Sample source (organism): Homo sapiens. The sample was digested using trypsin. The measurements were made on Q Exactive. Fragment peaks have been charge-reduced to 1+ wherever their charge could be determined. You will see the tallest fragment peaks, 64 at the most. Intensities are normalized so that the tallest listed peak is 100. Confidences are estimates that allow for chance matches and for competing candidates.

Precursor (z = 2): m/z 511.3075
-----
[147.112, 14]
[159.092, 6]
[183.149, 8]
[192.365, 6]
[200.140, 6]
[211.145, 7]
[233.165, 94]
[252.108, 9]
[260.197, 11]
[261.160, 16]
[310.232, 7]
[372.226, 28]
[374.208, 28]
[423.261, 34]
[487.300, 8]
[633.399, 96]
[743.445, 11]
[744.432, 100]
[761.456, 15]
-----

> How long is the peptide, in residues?
It has 8 residues.

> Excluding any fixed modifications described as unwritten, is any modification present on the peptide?
No, there is none to report.

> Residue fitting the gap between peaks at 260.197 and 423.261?
Spacing 163.064 -> tyrosine (Y), residue mass 163.063.

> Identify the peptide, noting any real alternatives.
FLQPIYLK (prob. 99%)

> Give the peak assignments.
mz,ion
147.112,y1
260.197,y2
423.261,y3
633.399,y5
761.456,y6
261.160,b2
744.432,y6-NH3
233.165,a2
183.149,internal PI-CO
211.145,internal PI
374.208,internal PIY

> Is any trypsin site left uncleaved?
There are none.

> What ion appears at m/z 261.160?
That peak, m/z 261.160, is b2: the first 2 residues (FL), charge 1+.

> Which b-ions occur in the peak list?
b2.

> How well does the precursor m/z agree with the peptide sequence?
Error -0.3 ppm vs. calculated m/z 511.3077.